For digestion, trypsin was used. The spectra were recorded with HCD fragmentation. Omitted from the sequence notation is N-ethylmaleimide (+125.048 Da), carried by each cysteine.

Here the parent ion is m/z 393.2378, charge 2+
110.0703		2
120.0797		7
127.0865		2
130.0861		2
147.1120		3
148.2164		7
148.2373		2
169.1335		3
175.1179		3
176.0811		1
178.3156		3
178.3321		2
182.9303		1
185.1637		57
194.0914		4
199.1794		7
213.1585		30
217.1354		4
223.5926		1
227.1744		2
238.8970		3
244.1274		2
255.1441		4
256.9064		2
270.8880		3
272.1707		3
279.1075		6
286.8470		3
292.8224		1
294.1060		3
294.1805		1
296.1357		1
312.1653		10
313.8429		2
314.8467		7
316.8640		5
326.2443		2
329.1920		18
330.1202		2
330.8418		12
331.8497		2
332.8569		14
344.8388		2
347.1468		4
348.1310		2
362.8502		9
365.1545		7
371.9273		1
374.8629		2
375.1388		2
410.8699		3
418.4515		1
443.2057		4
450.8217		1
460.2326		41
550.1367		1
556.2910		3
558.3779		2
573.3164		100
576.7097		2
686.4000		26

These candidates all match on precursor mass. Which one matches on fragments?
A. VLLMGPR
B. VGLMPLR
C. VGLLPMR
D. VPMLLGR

It is A, VLLMGPR. A count of matched b and y ions gives 8 for A, 2 for B, 2 for C and 2 for D.

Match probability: 0.99
Explained peaks: 175.1179 [y1], 272.1707 [y2], 329.1920 [y3], 460.2326 [y4], 573.3164 [y5], 686.4000 [y6], 213.1585 [b2], 326.2443 [b3], 255.1441 [y2-NH3], 312.1653 [y3-NH3], 443.2057 [y4-NH3], 556.2910 [y5-NH3], 185.1637 [a2], 199.1794 [int(LL-CO)], 227.1744 [int(LL)]